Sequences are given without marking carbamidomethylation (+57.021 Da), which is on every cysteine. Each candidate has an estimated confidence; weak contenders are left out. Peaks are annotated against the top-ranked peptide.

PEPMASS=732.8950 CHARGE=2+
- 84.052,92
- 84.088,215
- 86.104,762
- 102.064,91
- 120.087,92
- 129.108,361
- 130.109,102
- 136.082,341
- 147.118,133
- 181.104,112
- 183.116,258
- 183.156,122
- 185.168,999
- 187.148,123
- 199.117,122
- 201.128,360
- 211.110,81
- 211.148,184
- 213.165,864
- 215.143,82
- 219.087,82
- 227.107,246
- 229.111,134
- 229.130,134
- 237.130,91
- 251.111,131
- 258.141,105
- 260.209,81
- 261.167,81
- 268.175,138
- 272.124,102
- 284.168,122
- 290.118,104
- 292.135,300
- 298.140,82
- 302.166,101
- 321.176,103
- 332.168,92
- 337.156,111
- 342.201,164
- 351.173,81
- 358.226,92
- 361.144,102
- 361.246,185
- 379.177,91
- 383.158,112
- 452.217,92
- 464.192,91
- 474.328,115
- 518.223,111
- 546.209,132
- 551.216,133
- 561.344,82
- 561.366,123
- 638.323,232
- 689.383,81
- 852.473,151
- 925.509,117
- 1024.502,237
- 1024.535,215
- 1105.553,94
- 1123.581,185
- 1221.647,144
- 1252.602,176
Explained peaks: [(147.118, "y1 +K"), (361.246, "y3 +TL"), (474.328, "y4 +L"), (561.366, "y5 +S"), (852.473, "y7 +YQ"), (1024.535, "y9 +GD"), (1123.581, "y10 +V"), (1252.602, "y11 +E"), (213.165, "b2 +IV"), (342.201, "b3 +E"), (1105.553, "y10-H2O"), (185.168, "a2"), (272.124, "internal VGD")]
Best hit: IVEVGDYQSLTLK (0.99)
Share of listed intensity explained: 31%; Bond coverage: 8 of 12; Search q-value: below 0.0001; Residues the ladder does not order: I1-V2, G5-D6, Y7-Q8, T11-L12

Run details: Conditions of this sample: organism: Helicobacter pylori. The sample was digested using trypsin.